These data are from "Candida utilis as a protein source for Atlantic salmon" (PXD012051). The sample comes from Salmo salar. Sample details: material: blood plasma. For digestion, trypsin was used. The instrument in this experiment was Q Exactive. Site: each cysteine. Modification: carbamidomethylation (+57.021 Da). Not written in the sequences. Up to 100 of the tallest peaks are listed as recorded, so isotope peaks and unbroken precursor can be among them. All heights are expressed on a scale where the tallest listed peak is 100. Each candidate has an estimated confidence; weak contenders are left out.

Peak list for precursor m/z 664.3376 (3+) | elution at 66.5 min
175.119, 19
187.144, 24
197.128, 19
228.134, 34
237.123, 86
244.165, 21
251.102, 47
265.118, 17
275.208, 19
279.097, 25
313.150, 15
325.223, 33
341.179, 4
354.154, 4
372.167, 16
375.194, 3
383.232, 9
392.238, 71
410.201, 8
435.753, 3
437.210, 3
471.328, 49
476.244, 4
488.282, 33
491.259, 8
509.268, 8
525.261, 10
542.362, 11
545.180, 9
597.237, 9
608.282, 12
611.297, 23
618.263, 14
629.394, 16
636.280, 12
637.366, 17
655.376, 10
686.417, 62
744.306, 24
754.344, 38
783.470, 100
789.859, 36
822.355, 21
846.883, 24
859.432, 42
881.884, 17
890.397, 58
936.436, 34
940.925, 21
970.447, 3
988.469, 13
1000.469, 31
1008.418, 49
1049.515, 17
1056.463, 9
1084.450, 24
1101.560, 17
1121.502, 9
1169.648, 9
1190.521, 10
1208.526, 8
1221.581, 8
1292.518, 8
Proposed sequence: TYFSHWADLSPGSAPVKK
Conf.: high
Alternative assignments: none
Mods: none; Formula: C93H135N23O26; Calculated mass: 1989.9949 Da; Error: -2.0 ppm; Bonds covered: 11 of 17; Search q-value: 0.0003; Observed mass: 1989.991 Da; Order not fixed by the main ion series: T1-Y2, F3-H5, A7-D8, P15-V16
Fragment matches: 197.128 int PV | 237.123 a2 | 265.118 b2 | 275.208 y2 | 313.150 int PGSA | 325.223 int PVK | 354.154 int FSH-H2O | 372.167 int FSH | 383.232 y8-H2O^2 | 392.238 y8^2 | 410.201 int PGSAP | 435.753 y9^2 | 471.328 y4 | 509.268 int PGSAPV | 542.362 y5 | 608.282 a5 | 618.263 b5-H2O | 629.394 y6 | 636.280 b5 | 686.417 y7 | 783.470 y8 | 822.355 b6 | 1008.418 b8 | 1121.502 b9 | 1169.648 y12 | 1190.521 b10-H2O | 1208.526 b10